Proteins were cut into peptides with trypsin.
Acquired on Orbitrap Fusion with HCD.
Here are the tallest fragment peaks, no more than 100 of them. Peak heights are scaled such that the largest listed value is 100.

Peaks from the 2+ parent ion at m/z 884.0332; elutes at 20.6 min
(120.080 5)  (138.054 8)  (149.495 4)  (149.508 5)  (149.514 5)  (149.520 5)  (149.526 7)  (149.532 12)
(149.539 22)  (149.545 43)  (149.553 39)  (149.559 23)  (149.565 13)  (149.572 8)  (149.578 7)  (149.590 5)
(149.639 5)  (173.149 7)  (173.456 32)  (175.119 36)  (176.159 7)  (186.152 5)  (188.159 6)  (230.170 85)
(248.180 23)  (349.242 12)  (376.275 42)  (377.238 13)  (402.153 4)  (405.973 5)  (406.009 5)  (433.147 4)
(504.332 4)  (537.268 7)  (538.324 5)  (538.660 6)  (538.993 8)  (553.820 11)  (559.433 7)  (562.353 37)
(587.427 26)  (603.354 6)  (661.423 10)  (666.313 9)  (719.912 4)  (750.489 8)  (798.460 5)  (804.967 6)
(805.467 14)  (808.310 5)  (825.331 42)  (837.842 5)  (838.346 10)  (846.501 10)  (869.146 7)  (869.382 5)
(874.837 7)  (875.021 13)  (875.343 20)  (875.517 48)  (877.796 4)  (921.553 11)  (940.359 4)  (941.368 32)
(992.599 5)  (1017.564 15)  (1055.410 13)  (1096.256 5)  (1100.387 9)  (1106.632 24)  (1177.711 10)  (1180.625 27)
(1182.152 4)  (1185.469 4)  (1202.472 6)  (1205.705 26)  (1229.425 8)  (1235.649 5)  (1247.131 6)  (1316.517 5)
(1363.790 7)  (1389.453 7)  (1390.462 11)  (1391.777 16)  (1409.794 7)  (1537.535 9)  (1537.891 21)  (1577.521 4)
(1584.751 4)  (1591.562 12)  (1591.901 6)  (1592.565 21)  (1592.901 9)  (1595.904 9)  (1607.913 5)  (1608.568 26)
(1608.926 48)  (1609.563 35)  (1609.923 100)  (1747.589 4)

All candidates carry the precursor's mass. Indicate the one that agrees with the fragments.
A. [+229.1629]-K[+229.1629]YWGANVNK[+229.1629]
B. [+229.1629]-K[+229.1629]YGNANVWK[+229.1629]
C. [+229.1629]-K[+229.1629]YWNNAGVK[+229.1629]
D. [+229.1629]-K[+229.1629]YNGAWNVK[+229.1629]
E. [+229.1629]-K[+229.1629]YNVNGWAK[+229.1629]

Answer: B
Series b and y, matched ions: 6 for A, 15 for B, 6 for C, 9 for D and 6 for E.

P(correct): 0.99
Ions assigned:
| m/z | ion |
|---|---|
| 230.170 | tag ion |
| 875.517 | parent-17^2 |
| 376.275 | y1 |
| 562.353 | y2 |
| 1180.625 | y8 |
| 587.427 | b1 |
| 1205.705 | b7 |
| 1106.632 | b6 |
| 1391.777 | b8 |
| 1017.564 | y7 |
| 875.021 | parent-18^2 |
| 921.553 | b4 |
| 553.820 | b6^2 |
| 846.501 | y5 |
| 661.423 | y3 |
| 1177.711 | a7 |
| 750.489 | b2 |
| 1363.790 | a8 |
| 559.433 | a1 |
| 603.354 | b7^2 |
| 992.599 | b5 |
Likely interfering peptide: [+229.1629]-FC[+57.0215]EC[+57.0215]DNFNC[+57.0215]DR, charge 2, m/z 883.35; its peaks: y1 175.119, b2 537.268, b3 666.313, y6 825.331, y7 940.359, b5 941.368, b6 1055.410, y8 1100.387, b7 1202.472, y9 1229.425, b8 1316.517, y10 1389.453